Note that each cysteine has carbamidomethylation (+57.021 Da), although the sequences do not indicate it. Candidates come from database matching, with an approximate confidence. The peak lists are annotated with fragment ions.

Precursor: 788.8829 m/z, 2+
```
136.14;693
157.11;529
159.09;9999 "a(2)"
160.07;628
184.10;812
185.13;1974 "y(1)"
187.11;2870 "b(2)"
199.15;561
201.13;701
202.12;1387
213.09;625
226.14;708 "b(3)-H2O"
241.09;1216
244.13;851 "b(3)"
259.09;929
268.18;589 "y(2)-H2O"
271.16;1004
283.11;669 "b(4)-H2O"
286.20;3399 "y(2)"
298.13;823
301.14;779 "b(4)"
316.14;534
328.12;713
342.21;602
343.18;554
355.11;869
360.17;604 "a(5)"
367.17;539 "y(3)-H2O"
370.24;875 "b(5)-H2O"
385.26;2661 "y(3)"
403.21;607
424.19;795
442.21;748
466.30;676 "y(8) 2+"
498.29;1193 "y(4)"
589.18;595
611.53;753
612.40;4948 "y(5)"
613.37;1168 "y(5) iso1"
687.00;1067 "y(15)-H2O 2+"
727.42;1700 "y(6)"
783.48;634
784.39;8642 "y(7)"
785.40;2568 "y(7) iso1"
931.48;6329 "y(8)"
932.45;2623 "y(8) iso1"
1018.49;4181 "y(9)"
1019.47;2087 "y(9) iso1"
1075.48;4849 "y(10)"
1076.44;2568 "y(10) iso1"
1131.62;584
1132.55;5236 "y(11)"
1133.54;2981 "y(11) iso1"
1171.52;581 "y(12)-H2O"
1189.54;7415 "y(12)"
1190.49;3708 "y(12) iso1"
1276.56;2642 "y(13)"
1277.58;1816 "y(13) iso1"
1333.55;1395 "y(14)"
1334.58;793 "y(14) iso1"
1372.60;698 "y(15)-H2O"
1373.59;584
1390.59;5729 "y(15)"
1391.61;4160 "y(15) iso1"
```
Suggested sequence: SVGGSGGGSFGDNLVTR(+10.01)
Estimated probability: 99%
Calculated monoisotopic mass: 1575.7517 Da | Intensity explained: 85% | Backbone bonds with an ion: 15 of 16 | From protein: Prelamin-A/C (LMNA, P02545) | Location: 628-644 | Species: Homo sapiens

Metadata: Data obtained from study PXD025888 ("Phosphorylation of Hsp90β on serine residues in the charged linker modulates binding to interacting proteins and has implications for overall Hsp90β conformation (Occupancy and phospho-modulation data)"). Species sampled: Homo sapiens. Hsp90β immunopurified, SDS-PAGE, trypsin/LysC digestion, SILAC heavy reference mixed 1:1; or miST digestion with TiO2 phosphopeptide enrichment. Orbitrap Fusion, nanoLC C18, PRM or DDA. Analysis was carried out on Orbitrap Fusion. Fragments were measured at unit resolution, so match them within 0.5 m/z.